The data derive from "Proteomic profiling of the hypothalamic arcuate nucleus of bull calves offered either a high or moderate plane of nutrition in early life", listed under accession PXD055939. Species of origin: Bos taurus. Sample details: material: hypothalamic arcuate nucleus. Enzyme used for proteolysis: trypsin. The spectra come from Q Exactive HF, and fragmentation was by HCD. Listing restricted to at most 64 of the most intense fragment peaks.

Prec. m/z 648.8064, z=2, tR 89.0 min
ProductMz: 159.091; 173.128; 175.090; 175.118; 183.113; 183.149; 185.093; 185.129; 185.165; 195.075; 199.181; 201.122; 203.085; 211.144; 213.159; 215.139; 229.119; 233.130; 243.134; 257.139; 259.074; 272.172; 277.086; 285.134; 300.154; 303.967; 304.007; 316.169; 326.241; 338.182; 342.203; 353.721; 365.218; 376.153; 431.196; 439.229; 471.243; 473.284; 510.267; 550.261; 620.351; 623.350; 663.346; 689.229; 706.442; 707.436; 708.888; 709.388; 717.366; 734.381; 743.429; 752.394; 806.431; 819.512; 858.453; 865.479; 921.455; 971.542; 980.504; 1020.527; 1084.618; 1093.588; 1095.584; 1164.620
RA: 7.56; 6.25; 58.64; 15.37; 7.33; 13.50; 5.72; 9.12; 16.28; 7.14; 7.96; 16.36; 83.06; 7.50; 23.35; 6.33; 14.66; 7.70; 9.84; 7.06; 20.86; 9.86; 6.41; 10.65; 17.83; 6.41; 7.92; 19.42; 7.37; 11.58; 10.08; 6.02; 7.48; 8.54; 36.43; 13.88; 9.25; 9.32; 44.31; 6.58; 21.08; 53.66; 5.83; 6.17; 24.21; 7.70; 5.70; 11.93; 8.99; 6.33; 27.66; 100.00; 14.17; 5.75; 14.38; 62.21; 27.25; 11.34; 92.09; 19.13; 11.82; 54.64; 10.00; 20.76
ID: EM[Oxidation]VDWFNALR - good, 90%
PTMs: oxidation on M2
Chemical formula: C58H85N15O17S
Calculated mass: 1295.5969 Da
Mass error: +1.1 ppm
Intensity explained: 12%
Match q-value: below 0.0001
From protein: ArfGAP with dual PH domains 1 (ADAP1, A0AAA9TDE4)
Location: 238-247
Species: Bos taurus
Observed mass: 1295.598 Da
What each peak is: W immonium at 159.091, y1 at 175.118, b2-18 at 259.074, b2 at 277.086, b3 at 376.153, y4 at 473.284, y5 at 620.351, y6 at 806.431, y7 at 921.455, y8 at 1020.527
Likely interfering peptide: MALDIEIATYR [z=2] - b2 at 203.085, b3 at 316.169, y2 at 338.182, b4 at 431.196, y3 at 439.229, y4 at 510.267, y5 at 623.350, y6 at 752.394, y7 at 865.479, y8 at 980.504, y9 at 1093.588, y10 at 1164.620